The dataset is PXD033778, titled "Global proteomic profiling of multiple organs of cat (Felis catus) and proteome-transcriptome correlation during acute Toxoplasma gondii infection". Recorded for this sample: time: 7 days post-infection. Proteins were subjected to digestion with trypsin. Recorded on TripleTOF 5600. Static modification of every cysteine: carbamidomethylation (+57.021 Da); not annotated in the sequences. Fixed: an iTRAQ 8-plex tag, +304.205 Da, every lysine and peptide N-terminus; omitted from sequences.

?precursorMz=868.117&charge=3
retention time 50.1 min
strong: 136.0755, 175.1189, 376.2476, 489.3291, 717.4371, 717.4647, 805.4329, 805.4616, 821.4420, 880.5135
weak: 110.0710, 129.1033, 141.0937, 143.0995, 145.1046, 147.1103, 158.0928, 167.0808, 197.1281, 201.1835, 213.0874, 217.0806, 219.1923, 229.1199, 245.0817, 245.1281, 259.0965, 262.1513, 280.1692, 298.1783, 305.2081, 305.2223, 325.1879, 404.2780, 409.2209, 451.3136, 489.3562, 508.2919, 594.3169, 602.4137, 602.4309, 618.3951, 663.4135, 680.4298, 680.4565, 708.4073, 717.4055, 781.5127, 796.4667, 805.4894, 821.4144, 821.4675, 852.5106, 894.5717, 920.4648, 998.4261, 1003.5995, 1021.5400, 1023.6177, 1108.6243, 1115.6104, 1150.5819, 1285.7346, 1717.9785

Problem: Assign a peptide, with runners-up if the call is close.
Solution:
* ALLDYLDENTETDPSLVFSR (fairly high, 90%)

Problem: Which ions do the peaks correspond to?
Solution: y1 175.12 | y2 262.15 | y3 409.22 | y4 508.29 | y6 708.41 | y7 805.46 | y9 1021.54 | y10 1150.58 | b1 376.25 | b2 489.33 | b3 602.41 | b4 717.44 | b5 880.51 | b7 1108.62 | y1-NH3 158.09 | y2-NH3 245.13 | internal-DP 213.09 | internal-TD 217.08 | internal-LD 229.12 | internal-PSL-H2O 280.17 | internal-PSL 298.18 | imm Y 136.08

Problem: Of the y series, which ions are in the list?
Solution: y1, y2, y3, y4, y6, y7, y9 and y10.

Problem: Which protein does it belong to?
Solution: Nipped-B protein (NIPBL, A0ABI7Z8Z3), residues 1655 to 1674.

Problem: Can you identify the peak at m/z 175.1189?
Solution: Peak m/z 175.1189 -> y1: the last residue (R), charge 1+.